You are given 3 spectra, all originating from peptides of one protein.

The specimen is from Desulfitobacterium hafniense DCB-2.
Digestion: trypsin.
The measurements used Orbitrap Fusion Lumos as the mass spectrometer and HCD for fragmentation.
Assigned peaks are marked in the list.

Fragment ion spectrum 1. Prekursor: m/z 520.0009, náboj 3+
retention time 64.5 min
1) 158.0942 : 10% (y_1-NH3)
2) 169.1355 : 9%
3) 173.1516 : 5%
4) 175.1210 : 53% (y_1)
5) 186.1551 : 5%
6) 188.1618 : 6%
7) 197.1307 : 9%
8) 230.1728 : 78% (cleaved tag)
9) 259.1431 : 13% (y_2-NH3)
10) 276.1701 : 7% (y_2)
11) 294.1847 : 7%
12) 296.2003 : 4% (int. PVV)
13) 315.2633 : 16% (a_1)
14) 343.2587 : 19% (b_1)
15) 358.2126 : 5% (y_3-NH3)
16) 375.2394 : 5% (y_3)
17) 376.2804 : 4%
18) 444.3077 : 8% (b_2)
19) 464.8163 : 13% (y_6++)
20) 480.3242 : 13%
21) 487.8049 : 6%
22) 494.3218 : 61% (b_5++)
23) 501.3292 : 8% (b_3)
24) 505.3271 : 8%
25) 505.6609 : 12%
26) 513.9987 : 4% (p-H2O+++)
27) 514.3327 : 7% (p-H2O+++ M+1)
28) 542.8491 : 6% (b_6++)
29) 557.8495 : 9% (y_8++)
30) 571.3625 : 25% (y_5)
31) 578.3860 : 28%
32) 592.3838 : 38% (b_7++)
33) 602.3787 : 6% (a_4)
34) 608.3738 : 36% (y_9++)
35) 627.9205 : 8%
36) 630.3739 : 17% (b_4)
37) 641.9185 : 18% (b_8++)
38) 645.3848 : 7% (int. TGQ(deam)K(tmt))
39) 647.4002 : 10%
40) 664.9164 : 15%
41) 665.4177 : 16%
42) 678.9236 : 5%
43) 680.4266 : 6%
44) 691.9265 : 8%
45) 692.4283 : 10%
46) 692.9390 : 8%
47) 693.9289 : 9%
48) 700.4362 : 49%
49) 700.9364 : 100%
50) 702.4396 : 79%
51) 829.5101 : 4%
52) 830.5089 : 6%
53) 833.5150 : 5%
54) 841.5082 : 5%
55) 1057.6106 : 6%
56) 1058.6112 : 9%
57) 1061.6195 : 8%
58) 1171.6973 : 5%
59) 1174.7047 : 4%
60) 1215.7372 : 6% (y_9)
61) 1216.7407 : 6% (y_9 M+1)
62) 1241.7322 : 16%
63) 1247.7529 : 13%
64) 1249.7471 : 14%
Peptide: (tmt)-ITGQ(deam)K(tmt)PVVTR
Certainty: high, 99%
Other contenders: none close

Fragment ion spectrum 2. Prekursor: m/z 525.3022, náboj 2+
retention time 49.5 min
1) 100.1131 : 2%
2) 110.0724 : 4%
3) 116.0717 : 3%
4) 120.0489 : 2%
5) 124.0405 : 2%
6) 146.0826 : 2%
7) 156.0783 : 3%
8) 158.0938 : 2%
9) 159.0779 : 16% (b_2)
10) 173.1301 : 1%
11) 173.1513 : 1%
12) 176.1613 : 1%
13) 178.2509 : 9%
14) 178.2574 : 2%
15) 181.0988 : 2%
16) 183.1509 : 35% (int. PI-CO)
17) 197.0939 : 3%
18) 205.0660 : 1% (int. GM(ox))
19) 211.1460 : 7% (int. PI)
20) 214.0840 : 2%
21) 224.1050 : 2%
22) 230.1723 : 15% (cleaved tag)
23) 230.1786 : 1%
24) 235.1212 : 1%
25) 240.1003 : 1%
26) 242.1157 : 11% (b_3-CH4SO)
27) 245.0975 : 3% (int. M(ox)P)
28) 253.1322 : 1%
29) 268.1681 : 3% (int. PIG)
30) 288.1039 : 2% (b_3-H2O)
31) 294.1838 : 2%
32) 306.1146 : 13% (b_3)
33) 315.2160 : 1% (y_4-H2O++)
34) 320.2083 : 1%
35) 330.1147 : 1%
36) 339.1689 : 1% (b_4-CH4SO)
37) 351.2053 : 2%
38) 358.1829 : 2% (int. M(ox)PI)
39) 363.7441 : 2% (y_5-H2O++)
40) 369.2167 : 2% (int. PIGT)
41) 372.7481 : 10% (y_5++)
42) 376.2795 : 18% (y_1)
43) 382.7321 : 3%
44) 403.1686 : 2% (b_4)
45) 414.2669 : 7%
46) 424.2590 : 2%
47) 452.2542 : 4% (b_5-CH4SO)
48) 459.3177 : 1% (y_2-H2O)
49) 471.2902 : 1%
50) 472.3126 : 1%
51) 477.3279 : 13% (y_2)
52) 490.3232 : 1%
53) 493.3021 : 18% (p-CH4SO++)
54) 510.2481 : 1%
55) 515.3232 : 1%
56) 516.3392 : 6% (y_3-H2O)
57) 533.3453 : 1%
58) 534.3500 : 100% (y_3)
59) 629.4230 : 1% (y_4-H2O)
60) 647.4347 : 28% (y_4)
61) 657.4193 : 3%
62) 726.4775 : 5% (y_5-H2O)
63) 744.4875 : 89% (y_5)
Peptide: TGM(ox)PIGTK(tmt)
Certainty: high, 99%
Other contenders: none close

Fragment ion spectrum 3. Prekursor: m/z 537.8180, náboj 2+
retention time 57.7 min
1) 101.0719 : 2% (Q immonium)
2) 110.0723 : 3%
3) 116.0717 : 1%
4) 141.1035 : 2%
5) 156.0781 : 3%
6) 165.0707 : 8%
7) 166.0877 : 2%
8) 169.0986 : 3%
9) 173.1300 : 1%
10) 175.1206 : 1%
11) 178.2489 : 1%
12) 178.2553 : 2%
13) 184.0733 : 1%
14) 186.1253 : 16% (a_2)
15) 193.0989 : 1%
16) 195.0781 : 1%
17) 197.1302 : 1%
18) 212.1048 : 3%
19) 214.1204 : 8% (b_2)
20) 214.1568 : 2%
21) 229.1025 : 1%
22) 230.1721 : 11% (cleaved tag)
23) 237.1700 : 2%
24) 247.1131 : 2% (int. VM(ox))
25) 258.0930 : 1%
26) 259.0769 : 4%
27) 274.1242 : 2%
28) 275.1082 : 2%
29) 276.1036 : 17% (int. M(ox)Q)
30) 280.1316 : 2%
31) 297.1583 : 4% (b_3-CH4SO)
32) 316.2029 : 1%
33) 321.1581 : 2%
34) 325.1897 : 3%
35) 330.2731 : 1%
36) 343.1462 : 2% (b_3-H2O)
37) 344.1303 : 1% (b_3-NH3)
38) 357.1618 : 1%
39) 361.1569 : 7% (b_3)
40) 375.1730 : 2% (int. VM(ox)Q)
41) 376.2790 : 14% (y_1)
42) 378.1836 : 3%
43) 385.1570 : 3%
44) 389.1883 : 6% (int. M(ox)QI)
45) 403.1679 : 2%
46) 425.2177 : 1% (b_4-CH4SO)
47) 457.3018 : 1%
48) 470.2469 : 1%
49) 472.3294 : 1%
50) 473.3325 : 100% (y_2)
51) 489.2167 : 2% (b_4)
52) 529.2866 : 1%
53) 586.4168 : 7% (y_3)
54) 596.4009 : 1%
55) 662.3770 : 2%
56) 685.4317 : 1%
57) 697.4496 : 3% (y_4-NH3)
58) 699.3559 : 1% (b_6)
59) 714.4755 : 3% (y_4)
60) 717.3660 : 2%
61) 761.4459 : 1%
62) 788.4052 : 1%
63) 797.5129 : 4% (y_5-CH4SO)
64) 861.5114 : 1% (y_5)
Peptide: NVM(ox)QIPK(tmt)
Certainty: high, 98%
Other contenders: none close

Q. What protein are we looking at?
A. Large ribosomal subunit protein uL5 (rplE, B8G1X8).

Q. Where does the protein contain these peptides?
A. NVMQIPK (24-30), ITGQKPVVTR (60-69), TGMPIGTK (81-88).

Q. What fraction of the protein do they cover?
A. 14% coverage, from 25 of 179 residues.